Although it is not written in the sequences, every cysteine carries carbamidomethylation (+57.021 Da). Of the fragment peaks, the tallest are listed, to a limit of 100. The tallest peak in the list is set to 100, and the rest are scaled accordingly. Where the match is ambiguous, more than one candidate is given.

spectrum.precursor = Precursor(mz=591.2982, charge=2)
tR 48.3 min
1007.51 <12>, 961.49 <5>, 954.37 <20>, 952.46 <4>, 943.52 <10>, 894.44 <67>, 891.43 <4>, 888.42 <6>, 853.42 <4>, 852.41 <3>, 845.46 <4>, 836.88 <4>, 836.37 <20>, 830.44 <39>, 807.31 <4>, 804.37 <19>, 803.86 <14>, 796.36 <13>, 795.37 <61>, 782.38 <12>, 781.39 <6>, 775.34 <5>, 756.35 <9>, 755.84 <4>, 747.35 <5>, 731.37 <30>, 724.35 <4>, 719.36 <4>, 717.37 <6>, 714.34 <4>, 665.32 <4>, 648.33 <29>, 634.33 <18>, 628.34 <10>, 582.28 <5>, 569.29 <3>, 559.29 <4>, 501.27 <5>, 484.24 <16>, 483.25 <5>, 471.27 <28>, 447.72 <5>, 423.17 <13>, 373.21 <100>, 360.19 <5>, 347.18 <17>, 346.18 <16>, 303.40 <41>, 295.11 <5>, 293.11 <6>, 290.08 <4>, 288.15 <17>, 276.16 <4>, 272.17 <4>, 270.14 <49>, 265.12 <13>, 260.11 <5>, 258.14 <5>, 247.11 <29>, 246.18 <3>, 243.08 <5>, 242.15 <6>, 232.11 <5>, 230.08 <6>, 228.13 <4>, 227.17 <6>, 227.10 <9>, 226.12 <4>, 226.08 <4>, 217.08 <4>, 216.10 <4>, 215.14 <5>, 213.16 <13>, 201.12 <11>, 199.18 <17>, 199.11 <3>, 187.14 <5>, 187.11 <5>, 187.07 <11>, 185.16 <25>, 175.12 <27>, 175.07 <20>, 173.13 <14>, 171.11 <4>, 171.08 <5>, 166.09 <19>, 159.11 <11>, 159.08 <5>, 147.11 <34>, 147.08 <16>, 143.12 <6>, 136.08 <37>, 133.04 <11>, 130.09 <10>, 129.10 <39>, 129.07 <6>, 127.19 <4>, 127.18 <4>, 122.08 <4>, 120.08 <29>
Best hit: SSIVM[Oxidation]FQPEK - 0.99
Modifications: oxidation on M5; Bond coverage: 7 of 9; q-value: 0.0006; Protein: Protein disulfide-isomerase (PDIA4, A0A2B4RUX0); Protein positions: 359-368
Ion assignments:
147.11 → y1
276.16 → y2
373.21 → y3
648.33 → y5
795.37 → y6
894.44 → y7
447.72 → y7(2+)
175.07 → b2
288.15 → b3
129.10 → y1-18
130.09 → y1-17
258.14 → y2-18
483.25 → y4-18
484.24 → y4-17
731.37 → y6-64
830.44 → y7-64
943.52 → y8-64
270.14 → b3-18
888.42 → b8-18
147.08 → a2
360.19 → int. IVM[Oxidation]
423.17 → int. M[Oxidation]FQ
120.08 → F immonium

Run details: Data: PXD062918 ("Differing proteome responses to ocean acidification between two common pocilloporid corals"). The sample analysed here came from Stylophora pistillata. Tissue lysed in 5% SDS buffer with grinding and sonication, reduced (DTT), alkylated (IAA), ethanol-precipitated, digested with trypsin, C18 SPE desalted; label-free LC-MS/MS on Q Exactive HF (P. damicornis) and Orbitrap Fusion Lumos. Sample conditions: material: whole body tissue; treatment: seawater pCO2 ~480 ppm (control); time: 62 days; medium: seawater at 28 C; method: Q Exactive HF, label-free. Digestion protease: trypsin. The data were collected using HCD fragmentation.